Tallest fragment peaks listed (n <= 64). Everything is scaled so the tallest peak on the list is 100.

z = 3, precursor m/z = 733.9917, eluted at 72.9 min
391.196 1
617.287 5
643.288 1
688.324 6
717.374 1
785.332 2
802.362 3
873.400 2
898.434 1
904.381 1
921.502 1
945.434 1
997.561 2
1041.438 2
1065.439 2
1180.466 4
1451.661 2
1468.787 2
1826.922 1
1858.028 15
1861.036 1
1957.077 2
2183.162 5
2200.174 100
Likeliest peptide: FYQTSVESTDFANAPEESR with a sodium ion in place of a proton (+21.982 Da) (unlocalised) (0.40)
Neutral mass: 2198.953 Da
Peak labels:
391.196	y3
617.287	y5
688.324	y6
802.362	y7
873.400	y8
1065.439	b9
1180.466	b10
785.332	y7-NH3

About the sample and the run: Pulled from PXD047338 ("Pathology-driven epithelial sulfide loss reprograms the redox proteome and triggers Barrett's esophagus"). Organism of origin: Homo sapiens. Protease: trypsin. Measured on timsTOF Pro 2.